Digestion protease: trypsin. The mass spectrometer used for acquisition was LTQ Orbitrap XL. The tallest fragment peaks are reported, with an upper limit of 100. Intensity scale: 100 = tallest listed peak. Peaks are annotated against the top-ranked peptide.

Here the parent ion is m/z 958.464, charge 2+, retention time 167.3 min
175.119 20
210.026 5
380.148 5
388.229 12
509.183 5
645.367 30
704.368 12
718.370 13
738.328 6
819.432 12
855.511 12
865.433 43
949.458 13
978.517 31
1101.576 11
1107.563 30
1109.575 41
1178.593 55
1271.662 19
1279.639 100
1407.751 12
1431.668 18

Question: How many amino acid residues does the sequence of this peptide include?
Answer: It has 16 residues.

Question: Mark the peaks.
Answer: 175.119 [y1 +R]; 388.229 [y3 +VN]; 718.370 [y6 +C[+57.0215]GI]; 865.433 [y7 +F]; 978.517 [y8 +L]; 1107.563 [y9 +E]; 1178.593 [y10 +A]; 1279.639 [y11 +T]; 1407.751 [y12 +K]; 704.368 [y12(2+)]; 819.432 [y14(2+) +TE]; 380.148 [b3 +YDT]; 509.183 [b4 +E]; 738.328 [b6 +KT]; 949.458 [precursor-H2O(2+)]

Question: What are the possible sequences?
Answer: YDTEKTAELFC[+57.0215]GIVNR (99%)

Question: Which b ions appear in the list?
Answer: b3, b4 and b6.

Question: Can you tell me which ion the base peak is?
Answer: At m/z 1279.639: y11, corresponding to the last 11 residues (TAELFCGIVNR), charge 1+.

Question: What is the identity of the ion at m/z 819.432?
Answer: The identity of the m/z 819.432 peak is y14(2+): the last 14 residues (TEKTAELFCGIVNR), charge 2+.